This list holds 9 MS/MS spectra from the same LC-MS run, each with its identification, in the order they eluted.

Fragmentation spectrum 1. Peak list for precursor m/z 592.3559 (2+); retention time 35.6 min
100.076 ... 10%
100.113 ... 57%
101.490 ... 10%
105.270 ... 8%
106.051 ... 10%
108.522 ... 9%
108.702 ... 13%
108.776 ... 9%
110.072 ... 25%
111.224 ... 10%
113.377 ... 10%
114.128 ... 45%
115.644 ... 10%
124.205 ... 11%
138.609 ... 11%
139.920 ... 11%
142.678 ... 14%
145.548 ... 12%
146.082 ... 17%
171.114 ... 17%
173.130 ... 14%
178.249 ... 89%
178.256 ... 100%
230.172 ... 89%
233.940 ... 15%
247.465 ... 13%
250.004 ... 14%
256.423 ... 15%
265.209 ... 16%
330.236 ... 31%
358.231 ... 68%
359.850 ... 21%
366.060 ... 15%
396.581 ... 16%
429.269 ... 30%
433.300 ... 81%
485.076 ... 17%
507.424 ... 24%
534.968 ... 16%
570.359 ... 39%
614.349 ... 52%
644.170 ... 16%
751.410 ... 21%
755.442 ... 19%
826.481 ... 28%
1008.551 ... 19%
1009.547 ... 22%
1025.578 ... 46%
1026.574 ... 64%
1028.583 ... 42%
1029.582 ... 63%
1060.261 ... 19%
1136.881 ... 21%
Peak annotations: 433.300: y2, 570.359: y3, 755.442: y5, 826.481: y6, 358.231: b1, 429.269: b2, 614.349: b4, 751.410: b5, 330.236: a1, 110.072: imm(H), 230.172: tag ion
Best candidate: [TMT6plex]-QAANHGK[TMT6plex] (confidence 90%)

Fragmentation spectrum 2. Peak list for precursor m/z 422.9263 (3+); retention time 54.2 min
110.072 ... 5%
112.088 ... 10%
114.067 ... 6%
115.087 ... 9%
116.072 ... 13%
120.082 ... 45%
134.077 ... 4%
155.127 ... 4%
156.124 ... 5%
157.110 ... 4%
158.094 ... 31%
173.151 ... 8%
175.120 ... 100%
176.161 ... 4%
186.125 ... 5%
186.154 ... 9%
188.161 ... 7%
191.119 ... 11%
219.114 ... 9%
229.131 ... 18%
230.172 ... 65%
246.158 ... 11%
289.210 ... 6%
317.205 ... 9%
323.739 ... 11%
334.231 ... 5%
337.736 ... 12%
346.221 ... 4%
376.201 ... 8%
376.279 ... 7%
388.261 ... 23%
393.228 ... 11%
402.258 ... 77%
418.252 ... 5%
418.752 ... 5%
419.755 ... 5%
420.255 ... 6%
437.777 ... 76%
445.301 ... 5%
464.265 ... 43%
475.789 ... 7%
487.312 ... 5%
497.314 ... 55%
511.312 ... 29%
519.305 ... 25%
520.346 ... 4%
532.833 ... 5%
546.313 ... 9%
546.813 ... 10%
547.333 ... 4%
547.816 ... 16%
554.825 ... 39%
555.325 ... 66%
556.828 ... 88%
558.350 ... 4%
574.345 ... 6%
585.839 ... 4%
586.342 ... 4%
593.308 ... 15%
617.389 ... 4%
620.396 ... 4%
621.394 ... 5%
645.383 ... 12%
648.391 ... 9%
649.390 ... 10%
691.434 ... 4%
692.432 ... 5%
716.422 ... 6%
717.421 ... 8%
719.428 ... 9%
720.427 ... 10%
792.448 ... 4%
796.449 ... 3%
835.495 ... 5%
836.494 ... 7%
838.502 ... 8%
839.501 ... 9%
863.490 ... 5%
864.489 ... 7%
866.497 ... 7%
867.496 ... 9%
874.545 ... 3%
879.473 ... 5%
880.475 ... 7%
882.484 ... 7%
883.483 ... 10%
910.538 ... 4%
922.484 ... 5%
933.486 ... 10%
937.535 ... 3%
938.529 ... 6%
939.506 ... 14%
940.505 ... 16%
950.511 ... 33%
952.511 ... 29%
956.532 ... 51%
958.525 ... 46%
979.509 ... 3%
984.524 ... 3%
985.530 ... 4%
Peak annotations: 175.120: y1, 246.158: y2, 393.228: y3, 464.265: y4, 593.308: y5, 475.789: y6(2+), 317.205: b1, 337.736: b2(2+), 402.258: b3(2+), 874.545: b4, 437.777: b4(2+), 511.312: b5(2+), 157.110: y1-H2O, 158.094: y1-NH3, 229.131: y2-NH3, 376.201: y3-NH3, 289.210: a1, 558.350: internal K[TMT6plex]EA, 112.088: imm(R-NH3), 120.082: imm(F), 230.172: tag ion
Best candidate: [TMT6plex]-SK[TMT6plex]EAFAR (confidence 99%)

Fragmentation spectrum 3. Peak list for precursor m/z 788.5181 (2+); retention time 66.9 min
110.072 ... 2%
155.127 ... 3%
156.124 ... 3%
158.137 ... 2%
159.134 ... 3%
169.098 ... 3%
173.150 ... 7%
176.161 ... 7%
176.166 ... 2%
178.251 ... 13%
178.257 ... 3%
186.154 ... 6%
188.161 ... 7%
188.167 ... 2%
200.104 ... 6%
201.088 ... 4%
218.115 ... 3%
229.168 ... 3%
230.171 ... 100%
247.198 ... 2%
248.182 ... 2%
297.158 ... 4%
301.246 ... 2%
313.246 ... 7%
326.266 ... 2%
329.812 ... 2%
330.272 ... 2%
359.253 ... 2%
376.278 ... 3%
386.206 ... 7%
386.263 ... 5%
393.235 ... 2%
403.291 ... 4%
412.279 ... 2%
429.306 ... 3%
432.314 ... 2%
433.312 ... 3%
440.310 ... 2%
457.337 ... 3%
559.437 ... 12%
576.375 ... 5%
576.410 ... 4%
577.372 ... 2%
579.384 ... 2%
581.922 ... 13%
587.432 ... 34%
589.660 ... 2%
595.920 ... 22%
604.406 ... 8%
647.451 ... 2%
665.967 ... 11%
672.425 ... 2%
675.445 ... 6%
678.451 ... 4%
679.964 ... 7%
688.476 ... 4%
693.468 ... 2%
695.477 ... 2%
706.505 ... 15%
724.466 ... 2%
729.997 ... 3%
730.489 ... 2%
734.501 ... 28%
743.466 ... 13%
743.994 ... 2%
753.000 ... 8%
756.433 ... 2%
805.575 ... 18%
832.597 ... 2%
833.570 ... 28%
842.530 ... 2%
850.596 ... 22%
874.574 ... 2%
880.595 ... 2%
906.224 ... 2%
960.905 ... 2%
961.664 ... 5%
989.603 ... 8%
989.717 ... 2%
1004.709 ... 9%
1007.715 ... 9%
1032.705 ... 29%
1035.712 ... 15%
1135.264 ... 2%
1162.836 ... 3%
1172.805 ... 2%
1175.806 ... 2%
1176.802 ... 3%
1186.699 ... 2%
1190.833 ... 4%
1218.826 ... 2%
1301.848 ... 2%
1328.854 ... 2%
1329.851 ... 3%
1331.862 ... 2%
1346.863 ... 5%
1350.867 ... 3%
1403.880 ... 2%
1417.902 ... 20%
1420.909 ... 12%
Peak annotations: 218.115: y2, 386.206: y4, 743.466: y5, 842.530: y6, 989.603: y7, 587.432: b1, 734.501: b2, 833.570: b3, 1190.833: b4, 595.920: b4(2+), 679.964: b6(2+), 743.994: b7(2+), 200.104: y2-H2O, 201.088: y2-NH3, 559.437: a1, 706.505: a2, 805.575: a3, 1162.836: a4, 297.158: internal PAQ, 604.406: internal FVK[TMT6plex], 230.171: tag ion
Best candidate: [TMT6plex]-K[TMT6plex]FVK[TMT6plex]PAQA (confidence 99%)

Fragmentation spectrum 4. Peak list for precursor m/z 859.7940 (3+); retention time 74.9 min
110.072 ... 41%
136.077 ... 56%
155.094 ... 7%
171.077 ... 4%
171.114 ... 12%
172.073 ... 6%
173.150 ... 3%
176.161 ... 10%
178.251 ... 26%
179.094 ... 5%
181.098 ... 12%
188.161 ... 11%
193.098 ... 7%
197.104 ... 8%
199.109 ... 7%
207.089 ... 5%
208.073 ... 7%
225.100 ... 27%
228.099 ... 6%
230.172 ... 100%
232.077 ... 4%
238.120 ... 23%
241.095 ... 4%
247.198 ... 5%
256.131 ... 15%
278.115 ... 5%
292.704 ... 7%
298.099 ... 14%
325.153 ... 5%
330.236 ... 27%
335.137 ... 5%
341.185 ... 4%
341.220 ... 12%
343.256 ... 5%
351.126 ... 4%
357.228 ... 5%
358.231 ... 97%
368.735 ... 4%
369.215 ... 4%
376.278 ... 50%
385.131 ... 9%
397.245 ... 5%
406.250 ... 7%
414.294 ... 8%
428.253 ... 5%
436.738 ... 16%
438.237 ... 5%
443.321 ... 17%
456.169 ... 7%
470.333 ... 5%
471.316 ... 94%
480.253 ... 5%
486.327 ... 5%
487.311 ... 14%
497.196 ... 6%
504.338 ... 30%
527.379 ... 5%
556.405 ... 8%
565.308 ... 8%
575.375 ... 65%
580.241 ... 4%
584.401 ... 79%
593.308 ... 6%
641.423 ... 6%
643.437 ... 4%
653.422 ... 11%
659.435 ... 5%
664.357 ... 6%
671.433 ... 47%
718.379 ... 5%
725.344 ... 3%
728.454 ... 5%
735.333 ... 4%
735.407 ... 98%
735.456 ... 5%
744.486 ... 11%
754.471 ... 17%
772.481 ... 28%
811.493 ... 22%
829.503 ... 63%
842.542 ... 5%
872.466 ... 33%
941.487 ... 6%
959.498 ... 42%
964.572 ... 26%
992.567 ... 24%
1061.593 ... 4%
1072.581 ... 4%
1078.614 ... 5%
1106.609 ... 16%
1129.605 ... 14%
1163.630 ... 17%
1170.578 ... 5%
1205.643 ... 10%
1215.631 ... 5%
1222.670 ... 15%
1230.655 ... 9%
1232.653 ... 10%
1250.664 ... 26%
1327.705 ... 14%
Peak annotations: 376.278: y1, 504.338: y2, 575.375: y3, 735.407: y4, 872.466: y5, 436.738: y5(2+), 959.498: y6, 480.253: y6(2+), 1072.581: y7, 1129.605: y8, 565.308: y8(2+), 1230.655: y9, 1327.705: y10, 664.357: y10(2+), 358.231: b1, 471.316: b2, 584.401: b3, 671.433: b4, 772.481: b5, 829.503: b6, 992.567: b7, 1106.609: b8, 1163.630: b9, 1250.664: b10, 486.327: y2-H2O, 487.311: y2-NH3, 718.379: y4-NH3, 941.487: y6-H2O, 653.422: b4-H2O, 754.471: b5-H2O, 811.493: b6-H2O, 1232.653: b10-H2O, 330.236: a1, 443.321: a2, 556.405: a3, 643.437: a4, 744.486: a5, 964.572: a7, 1078.614: a8, 1222.670: a10, 171.114: internal GL, 172.073: internal NG, 181.098: internal PT-H2O, 197.104: internal SH-CO, 199.109: internal PT, 207.089: internal SH-H2O, 225.100: internal SH, 232.077: internal C[Carbamidomethyl]A, 238.120: internal PTG-H2O, 256.131: internal PTG, 278.115: internal YN, 298.099: internal HC[Carbamidomethyl], 335.137: internal GYN, 369.215: internal PTGL, 385.131: internal SHC[Carbamidomethyl], 456.169: internal SHC[Carbamidomethyl]A, 497.196: internal HC[Carbamidomethyl]AQ, 593.308: internal PTGLSH, 110.072: imm(H), 136.077: imm(Y), 230.172: tag ion
Best candidate: [TMT6plex]-QILSTGYNGSPTGLSHC[Carbamidomethyl]AQK[TMT6plex] (confidence 99%)

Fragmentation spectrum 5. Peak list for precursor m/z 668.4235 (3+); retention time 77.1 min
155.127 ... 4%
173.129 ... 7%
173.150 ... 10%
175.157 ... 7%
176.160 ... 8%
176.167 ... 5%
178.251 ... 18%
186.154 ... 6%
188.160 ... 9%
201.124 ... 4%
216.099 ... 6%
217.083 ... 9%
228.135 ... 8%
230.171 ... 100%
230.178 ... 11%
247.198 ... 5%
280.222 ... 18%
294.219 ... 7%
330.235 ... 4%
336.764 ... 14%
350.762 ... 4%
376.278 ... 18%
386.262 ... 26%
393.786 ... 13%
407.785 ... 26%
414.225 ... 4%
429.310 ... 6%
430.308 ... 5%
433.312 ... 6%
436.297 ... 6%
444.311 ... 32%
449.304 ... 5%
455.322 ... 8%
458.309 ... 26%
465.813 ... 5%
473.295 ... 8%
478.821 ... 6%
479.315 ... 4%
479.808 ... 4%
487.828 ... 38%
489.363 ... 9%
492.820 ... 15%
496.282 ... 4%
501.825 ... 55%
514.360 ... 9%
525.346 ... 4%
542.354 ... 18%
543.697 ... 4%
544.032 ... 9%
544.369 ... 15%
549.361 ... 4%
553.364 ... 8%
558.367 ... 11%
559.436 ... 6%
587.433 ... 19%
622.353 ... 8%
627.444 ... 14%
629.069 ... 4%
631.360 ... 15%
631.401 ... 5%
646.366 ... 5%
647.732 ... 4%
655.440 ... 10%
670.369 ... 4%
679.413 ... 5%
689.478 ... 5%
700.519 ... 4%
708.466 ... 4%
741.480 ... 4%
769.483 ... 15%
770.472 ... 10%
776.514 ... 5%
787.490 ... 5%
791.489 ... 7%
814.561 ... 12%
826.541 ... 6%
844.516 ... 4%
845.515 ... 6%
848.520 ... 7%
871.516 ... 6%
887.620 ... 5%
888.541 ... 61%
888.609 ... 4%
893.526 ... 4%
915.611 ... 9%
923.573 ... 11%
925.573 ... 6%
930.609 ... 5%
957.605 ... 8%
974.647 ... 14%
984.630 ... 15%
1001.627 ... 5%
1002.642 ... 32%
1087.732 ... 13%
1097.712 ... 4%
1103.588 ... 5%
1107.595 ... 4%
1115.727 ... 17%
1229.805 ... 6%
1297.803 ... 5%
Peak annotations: 791.489: y5, 888.541: y6, 1001.627: y7, 587.433: b1, 294.219: b1(2+), 700.519: b2, 350.762: b2(2+), 814.561: b3, 407.785: b3(2+), 915.611: b4, 458.309: b4(2+), 1002.642: b5, 501.825: b5(2+), 1115.727: b6, 558.367: b6(2+), 216.099: y2-H2O, 217.083: y2-NH3, 871.516: y6-NH3, 449.304: b4-H2O(2+), 984.630: b5-H2O, 492.820: b5-H2O(2+), 1097.712: b6-H2O, 549.361: b6-H2O(2+), 776.514: b8-H2O(2+), 559.436: a1, 887.620: a4, 974.647: a5, 1087.732: a6, 542.354: internal PK[TMT6plex]S, 655.440: internal SIPK[TMT6plex], 769.483: internal PK[TMT6plex]SIN, 230.171: tag ion
Best candidate: [TMT6plex]-K[TMT6plex]LNTSIPK[TMT6plex]SINT (confidence 99%)

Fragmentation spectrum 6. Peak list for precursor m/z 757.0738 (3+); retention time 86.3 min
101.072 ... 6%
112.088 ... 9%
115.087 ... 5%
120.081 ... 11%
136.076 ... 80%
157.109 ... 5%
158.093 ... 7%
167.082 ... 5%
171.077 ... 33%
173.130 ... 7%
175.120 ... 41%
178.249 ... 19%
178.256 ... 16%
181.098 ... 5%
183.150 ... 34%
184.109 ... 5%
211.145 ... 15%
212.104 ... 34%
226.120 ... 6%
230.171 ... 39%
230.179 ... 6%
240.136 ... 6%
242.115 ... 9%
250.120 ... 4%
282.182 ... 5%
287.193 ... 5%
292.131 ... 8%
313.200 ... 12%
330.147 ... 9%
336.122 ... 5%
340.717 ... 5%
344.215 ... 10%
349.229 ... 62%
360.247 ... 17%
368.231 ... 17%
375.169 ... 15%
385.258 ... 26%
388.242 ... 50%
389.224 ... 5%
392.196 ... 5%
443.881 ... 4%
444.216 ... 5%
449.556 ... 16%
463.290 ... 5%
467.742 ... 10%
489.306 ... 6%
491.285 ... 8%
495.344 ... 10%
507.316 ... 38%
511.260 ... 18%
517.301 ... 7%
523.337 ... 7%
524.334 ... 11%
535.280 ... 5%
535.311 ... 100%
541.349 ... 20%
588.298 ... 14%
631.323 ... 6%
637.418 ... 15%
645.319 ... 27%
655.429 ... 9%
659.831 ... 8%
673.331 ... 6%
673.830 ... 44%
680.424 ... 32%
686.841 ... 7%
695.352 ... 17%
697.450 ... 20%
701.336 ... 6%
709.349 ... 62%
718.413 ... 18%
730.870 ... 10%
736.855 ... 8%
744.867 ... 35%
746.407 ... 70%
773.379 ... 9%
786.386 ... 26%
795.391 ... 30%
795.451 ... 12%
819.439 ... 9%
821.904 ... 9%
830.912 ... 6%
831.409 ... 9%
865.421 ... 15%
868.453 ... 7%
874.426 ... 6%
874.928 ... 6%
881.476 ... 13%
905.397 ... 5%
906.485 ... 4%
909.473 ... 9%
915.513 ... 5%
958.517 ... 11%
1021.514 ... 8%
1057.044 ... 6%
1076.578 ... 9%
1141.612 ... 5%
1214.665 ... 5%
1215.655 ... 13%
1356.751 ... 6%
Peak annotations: 175.120: y1, 385.258: y3, 697.450: y6, 349.229: y6(2+), 287.193: b1, 388.242: b2, 535.311: b3, 746.407: b5, 909.473: b6, 157.109: y1-H2O, 158.093: y1-NH3, 368.231: y3-NH3, 524.334: y4-NH3, 680.424: y6-NH3, 340.717: y6-NH3(2+), 795.451: y7-NH3, 958.517: y8-NH3, 1214.665: y11-H2O, 1215.655: y11-NH3, 517.301: b3-H2O, 360.247: a2, 507.316: a3, 718.413: a5, 881.476: a6, 183.150: internal PL-CO, 184.109: internal PN-CO, 211.145: internal PL, 212.104: internal PN, 292.131: internal YQ, 313.200: internal GVR, 336.122: internal YDG, 375.169: internal PNY, 101.072: imm(Q), 112.088: imm(R-NH3), 120.081: imm(F), 136.076: imm(Y), 230.171: tag ion
Best candidate: [TMT6plex]-GTFPNYQGSIYDGVRPLR (confidence 99%)

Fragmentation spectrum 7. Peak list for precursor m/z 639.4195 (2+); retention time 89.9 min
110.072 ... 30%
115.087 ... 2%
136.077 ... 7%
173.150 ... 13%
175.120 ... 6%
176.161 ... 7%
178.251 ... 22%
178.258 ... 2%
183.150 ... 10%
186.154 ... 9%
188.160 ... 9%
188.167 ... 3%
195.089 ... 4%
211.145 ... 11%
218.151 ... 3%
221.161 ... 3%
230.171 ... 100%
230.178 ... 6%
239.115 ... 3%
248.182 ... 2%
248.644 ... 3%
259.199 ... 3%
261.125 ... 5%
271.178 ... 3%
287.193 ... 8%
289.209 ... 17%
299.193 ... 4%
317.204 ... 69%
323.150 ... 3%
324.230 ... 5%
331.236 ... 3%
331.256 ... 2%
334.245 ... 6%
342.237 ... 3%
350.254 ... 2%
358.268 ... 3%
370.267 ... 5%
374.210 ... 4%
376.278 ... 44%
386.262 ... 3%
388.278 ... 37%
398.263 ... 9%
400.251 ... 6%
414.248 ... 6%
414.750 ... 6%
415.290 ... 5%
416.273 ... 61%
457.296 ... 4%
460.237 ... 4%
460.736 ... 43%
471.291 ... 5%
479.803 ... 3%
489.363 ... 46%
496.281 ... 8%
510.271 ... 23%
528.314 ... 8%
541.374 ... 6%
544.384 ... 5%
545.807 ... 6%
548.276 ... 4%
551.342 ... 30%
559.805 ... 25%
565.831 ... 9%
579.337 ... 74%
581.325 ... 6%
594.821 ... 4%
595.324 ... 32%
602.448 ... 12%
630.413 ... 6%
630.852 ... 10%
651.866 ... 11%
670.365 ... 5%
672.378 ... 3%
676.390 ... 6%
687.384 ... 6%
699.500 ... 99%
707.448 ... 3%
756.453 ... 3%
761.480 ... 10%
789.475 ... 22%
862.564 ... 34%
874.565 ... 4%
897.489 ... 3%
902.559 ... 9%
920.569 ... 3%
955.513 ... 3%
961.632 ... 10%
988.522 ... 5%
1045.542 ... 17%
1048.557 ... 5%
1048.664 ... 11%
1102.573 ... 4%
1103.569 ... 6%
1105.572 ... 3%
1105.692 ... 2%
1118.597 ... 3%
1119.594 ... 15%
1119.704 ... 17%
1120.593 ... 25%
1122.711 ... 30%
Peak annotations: 376.278: y1, 489.363: y2, 602.448: y3, 699.500: y4, 350.254: y4(2+), 862.564: y5, 961.632: y6, 317.204: b1, 416.273: b2, 579.337: b3, 676.390: b4, 789.475: b5, 902.559: b6, 358.268: y1-H2O, 398.263: b2-H2O, 289.209: a1, 388.278: a2, 551.342: a3, 761.480: a5, 874.565: a6, 630.413: precursor-H2O(2+), 183.150: internal PI-CO, 211.145: internal PI, 261.125: internal YP, 324.230: internal PIL, 374.210: internal YPI, 136.077: imm(Y), 230.171: tag ion
Best candidate: [TMT6plex]-SVYPILK[TMT6plex] (confidence 99%)

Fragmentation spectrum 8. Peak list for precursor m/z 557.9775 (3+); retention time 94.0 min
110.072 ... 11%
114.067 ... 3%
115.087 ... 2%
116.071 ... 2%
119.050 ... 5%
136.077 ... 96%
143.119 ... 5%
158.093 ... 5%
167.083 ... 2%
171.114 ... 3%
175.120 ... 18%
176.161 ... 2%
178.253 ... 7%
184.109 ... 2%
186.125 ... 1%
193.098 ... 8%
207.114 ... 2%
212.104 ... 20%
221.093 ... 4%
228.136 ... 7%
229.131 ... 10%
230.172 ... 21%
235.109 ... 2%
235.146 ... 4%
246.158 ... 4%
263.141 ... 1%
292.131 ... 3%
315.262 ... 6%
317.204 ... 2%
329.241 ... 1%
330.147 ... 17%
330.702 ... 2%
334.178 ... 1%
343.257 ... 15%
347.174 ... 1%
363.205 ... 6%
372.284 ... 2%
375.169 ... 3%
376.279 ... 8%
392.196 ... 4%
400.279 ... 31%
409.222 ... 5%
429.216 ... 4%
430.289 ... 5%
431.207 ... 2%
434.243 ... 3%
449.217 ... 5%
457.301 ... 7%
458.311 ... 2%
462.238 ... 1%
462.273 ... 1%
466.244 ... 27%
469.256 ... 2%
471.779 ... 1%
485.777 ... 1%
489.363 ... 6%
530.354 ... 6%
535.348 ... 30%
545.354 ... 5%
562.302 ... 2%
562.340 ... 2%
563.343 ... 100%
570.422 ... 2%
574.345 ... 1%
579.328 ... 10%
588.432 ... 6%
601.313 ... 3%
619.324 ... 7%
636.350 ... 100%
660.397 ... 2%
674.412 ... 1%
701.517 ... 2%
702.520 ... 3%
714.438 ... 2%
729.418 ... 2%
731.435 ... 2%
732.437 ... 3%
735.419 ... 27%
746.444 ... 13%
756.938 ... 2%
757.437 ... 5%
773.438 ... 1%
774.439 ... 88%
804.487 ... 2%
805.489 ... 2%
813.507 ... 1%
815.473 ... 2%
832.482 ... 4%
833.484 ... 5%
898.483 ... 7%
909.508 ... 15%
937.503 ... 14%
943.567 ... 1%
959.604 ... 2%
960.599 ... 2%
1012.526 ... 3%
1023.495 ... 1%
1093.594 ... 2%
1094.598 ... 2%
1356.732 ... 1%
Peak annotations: 175.120: y1, 246.158: y2, 409.222: y3, 466.244: y4, 579.328: y5, 636.350: y6, 735.419: y7, 898.483: y8, 1012.526: y9, 343.257: b1, 400.279: b2, 563.343: b3, 660.397: b4, 774.439: b5, 937.503: b6, 1093.594: b8, 158.093: y1-NH3, 229.131: y2-NH3, 392.196: y3-NH3, 449.217: y4-NH3, 562.302: y5-NH3, 619.324: y6-NH3, 315.262: a1, 372.284: a2, 535.348: a3, 746.444: a5, 909.508: a6, 143.119: internal GL-CO, 171.114: internal GL, 184.109: internal PN-CO, 193.098: internal GY-CO, 207.114: internal YA-CO, 212.104: internal PN, 221.093: internal GY, 228.136: internal GLG, 235.109: internal YA, 235.146: internal YV-CO, 263.141: internal YV, 292.131: internal GYA, 334.178: internal LGY, 375.169: internal YPN, 136.077: imm(Y), 230.172: tag ion, 1094.598: b8 M+1
Best candidate: [TMT6plex]-LGYPNYVGLGYAR (confidence 99%)

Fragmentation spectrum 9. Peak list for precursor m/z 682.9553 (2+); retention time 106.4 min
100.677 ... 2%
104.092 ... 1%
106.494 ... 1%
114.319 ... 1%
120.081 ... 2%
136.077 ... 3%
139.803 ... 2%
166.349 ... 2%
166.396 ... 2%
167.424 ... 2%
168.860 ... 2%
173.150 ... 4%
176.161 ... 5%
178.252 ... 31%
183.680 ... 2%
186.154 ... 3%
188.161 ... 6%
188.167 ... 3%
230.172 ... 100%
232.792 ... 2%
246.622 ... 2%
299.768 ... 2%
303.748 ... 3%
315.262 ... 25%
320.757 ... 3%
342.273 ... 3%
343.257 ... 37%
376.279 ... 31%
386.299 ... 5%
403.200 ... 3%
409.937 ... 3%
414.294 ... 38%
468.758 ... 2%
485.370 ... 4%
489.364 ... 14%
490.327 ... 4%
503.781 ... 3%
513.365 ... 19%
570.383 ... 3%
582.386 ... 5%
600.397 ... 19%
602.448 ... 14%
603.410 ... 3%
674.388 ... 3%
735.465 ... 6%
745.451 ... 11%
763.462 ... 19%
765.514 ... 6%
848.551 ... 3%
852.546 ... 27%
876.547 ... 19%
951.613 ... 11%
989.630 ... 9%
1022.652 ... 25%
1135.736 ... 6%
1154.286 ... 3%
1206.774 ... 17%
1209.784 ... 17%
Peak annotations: 376.279: y1, 489.364: y2, 602.448: y3, 765.514: y4, 852.546: y5, 951.613: y6, 1022.652: y7, 343.257: b1, 414.294: b2, 513.365: b3, 600.397: b4, 763.462: b5, 876.547: b6, 989.630: b7, 582.386: b4-H2O, 745.451: b5-H2O, 315.262: a1, 386.299: a2, 485.370: a3, 735.465: a5, 848.551: a6, 136.077: imm(Y), 230.172: tag ion
Best candidate: [TMT6plex]-IAVSYLLK[TMT6plex] (confidence 99%)

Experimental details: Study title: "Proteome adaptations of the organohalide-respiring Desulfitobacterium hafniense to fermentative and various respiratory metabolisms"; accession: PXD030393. Organism(s): Desulfitobacterium hafniense DCB-2. Sample conditions: strain: DCB-2; material: cells; extract: OFF-Gel peptide fraction; fraction: 12. Digestion was done with trypsin. Data were collected with HCD fragmentation on Orbitrap Fusion Lumos.